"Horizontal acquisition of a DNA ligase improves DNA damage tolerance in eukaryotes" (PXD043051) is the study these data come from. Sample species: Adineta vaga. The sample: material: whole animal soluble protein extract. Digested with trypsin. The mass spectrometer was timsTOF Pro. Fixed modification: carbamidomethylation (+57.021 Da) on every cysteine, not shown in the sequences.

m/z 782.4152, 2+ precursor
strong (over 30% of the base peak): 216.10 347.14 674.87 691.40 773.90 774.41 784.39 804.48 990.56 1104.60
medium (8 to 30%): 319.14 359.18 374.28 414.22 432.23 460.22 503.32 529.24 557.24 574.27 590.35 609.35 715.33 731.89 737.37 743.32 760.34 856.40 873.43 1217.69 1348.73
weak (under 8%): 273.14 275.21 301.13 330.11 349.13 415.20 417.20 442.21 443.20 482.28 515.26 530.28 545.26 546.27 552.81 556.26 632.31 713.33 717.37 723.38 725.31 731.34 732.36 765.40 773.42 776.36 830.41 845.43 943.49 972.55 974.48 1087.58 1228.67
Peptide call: TNMINWITSEVKK
Assignment confidence: confident, 99%
PTMs: none
Calculated monoisotopic mass: 1562.8127 Da
Precursor mass error: +2.0 ppm
Intensity explained: 85%
Bonds covered: 11 of 12
Precursor neutral mass: 1562.816 Da
Explained peaks:
m/z 216.10: b2
m/z 273.14: NW-CO internal
m/z 275.21: y2
m/z 301.13: NW internal
m/z 319.14: a3
m/z 330.11: b3-NH3
m/z 347.14: b3
m/z 359.18: NMI internal
m/z 374.28: y3
m/z 414.22: INW internal
m/z 417.20: TSEV internal
m/z 432.23: a4
m/z 442.21: b4-H2O
m/z 443.20: b4-NH3
m/z 460.22: b4
m/z 503.32: y4
m/z 515.26: NWIT internal
m/z 545.26: MINW internal
m/z 546.27: a5
m/z 552.81: y9^2
m/z 556.26: b5-H2O
m/z 557.24: b5-NH3
m/z 574.27: b5
m/z 590.35: y5
m/z 609.35: y10^2
m/z 674.87: y11^2
m/z 691.40: y6
m/z 723.38: y12-NH3^2
m/z 731.89: y12^2
m/z 743.32: b6-NH3
m/z 760.34: b6
m/z 773.42: precursor-H2O^2
m/z 773.90: precursor-NH3^2
m/z 774.41: precursor-NH3^2 13C
m/z 804.48: y7
m/z 856.40: b7-NH3
m/z 873.43: b7
m/z 972.55: y8-H2O
m/z 974.48: b8
m/z 990.56: y8
m/z 1087.58: y9-NH3
m/z 1104.60: y9
m/z 1217.69: y10
m/z 1348.73: y11